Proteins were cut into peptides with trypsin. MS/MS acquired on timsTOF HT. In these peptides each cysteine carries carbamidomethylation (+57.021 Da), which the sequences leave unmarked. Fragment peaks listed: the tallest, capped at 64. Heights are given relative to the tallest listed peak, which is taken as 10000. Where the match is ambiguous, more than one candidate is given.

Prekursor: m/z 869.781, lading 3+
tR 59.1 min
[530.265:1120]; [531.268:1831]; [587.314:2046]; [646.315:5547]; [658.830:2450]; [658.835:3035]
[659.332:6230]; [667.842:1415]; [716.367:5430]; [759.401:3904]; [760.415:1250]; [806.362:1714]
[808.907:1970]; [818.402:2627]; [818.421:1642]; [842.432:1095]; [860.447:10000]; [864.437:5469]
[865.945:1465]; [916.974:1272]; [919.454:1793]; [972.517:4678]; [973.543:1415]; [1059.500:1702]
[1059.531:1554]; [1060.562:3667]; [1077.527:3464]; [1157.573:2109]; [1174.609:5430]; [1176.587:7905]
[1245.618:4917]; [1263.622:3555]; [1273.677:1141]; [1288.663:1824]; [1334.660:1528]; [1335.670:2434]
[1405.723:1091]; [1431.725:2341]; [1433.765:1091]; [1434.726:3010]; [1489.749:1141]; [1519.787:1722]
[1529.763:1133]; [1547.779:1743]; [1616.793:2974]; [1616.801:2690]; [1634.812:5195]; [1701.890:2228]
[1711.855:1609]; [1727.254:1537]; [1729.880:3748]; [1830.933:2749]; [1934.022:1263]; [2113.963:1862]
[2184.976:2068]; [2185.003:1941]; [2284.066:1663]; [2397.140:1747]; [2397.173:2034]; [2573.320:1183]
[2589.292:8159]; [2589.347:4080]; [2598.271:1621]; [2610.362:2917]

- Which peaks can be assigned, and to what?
  530.27 = b10-18^2, 646.32 = y5, 658.83 = b13-18^2, 659.33 = b13-17^2, 667.84 = b13^2, 716.37 = y13^2, 759.40 = y6, 806.36 = b7, 808.91 = b16-18^2, 842.43 = y7-18, 860.45 = y7, 865.95 = b17-17^2, 919.45 = b8, 972.52 = b19-18^2, 973.54 = y8, 1059.50 = b10-18, 1060.56 = y9, 1077.53 = b10, 1157.57 = y10-17, 1174.61 = y10, 1176.59 = b11, 1245.62 = b12-18, 1263.62 = b12, 1273.68 = y11, 1334.66 = b13, 1335.67 = b13 13C, 1431.73 = y13, 1519.79 = a15, 1529.76 = b15-18, 1547.78 = b15, 1616.79 = b16-18, 1634.81 = b16, 1729.88 = b17-18, 1830.93 = b18-18

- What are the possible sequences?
  KSSDTTWLSAVSAVNSLTLNDLER, 99%

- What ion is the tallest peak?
  Identity of m/z 860.447: y7 - the last 7 residues (TLNDLER), charge 1+.